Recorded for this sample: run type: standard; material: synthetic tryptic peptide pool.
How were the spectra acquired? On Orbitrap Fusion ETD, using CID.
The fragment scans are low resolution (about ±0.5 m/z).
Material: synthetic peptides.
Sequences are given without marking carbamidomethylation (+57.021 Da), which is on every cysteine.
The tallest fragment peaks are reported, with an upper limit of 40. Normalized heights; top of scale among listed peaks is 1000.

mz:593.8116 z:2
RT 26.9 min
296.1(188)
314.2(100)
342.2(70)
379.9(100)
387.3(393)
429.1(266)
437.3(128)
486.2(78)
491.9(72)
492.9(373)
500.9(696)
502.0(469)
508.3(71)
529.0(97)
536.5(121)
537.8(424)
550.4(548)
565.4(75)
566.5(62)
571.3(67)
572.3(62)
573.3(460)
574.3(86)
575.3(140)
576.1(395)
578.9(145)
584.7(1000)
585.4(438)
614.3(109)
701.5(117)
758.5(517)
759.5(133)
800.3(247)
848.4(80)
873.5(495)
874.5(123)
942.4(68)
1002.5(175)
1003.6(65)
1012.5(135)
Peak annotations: 387.3 y(3)+ | 573.3 y(5)+ | 701.5 y(6)+ | 758.5 y(7)+ | 379.9 y(7)++ | 873.5 y(8)+ | 437.3 y(8)++ | 1002.5 y(9)+ | 550.4 y(10)++ | 314.2 b(3)+ | 429.1 b(4)+ | 486.2 b(5)+ | 614.3 b(6)+ | 800.3 b(8)+ | 1012.5 b(10)+ | 342.2 y(6)-H2O++ | 296.1 b(3)-H2O+ | 584.7 precursor-H2O++ | 574.3 y(5)+ isotope | 759.5 y(7)+ isotope | 874.5 y(8)+ isotope | 1003.6 y(9)+ isotope
Best candidate: SPEDGKADIVR (prob. 0.99)
Calculated monoisotopic mass: 1185.5990 Da
Explained intensity: 59%
Precursor neutral mass: 1185.609 Da
Order taken from the database: A7-D8, I9-V10